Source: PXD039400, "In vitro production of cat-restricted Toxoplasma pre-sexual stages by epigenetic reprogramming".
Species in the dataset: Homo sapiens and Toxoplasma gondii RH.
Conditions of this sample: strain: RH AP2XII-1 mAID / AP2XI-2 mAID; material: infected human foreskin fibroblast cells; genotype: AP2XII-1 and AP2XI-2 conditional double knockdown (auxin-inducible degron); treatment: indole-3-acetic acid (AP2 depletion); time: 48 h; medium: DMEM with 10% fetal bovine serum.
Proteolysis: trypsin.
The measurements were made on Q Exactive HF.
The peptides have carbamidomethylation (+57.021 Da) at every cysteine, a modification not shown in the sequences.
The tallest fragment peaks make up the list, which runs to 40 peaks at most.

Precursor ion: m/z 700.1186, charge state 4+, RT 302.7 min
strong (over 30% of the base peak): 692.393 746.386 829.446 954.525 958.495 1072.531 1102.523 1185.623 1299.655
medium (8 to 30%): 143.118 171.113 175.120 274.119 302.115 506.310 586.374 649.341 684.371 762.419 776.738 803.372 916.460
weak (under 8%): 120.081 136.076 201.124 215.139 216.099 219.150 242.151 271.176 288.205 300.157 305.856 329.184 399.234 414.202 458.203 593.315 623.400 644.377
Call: AVLADPSREEGFILNLNEHWFAIR
Confidence: 0.90
Modified residues: none
Molecular formula: C128H193N35O36
Bond coverage: 11 of 23
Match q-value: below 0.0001
Protein: ubiquitinyl hydrolase 1 (BN1205_025850, B9PHR9)
Protein's organism: Toxoplasma gondii
Order not fixed by the main ion series: A1-V2, L3-D5, P6-L14, F21-A22
Peaks accounted for:
* 120.081 = immonium F
* 143.118 = a2
* 171.113 = b2
* 175.120 = y1
* 271.176 = y2-NH3
* 288.205 = y2
* 300.157 = LAD internal
* 506.310 = y4
* 593.315 = y9²⁺
* 692.393 = y5
* 776.738 = y19³⁺
* 829.446 = y6
* 958.495 = y7
* 1072.531 = y8
* 1185.623 = y9
* 1299.655 = y10